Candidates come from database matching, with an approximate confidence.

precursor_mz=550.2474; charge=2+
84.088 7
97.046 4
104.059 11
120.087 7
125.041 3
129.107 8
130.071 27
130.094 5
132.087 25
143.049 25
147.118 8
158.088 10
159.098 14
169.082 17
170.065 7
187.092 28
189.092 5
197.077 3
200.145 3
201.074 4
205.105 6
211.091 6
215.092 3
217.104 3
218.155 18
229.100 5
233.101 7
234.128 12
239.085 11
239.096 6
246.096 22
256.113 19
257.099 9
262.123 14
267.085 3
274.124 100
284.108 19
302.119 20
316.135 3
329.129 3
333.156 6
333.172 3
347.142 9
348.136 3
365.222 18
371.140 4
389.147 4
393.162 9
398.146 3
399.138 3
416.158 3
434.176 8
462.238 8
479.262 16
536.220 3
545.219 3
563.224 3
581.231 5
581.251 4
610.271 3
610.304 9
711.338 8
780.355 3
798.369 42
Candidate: DWSTMNFAK
Confidence: 99%
Elemental formula: C49H70N12O15S
Precursor error: -0.2 ppm
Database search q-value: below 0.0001
From protein: Malate:quinone oxidoreductase (mqo, O24913)
Residues: 161-169
Organism: Helicobacter pylori
Observed mass: 1098.480 Da
Residues whose order the peaks leave open: D1-W2
What each peak is: 147.118 -> y1; 189.092 -> int. ST; 200.145 -> y2-H2O; 205.105 -> int. TM-CO; 218.155 -> y2; 233.101 -> int. TM; 234.128 -> int. NF-CO; 246.096 -> int. MN; 262.123 -> int. NF; 274.124 -> a2; 284.108 -> b2-H2O; 302.119 -> b2; 329.129 -> int. TMN-H2O; 333.156 -> int. NFA; 347.142 -> int. TMN; 365.222 -> y3; 371.140 -> b3-H2O; 389.147 -> b3; 393.162 -> int. MNF; 434.176 -> int. STMN; 462.238 -> y4-NH3; 479.262 -> y4; 610.304 -> y5; 711.338 -> y6; 780.355 -> y7-H2O; 798.369 -> y7

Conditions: The peptides come from proteins digested with trypsin.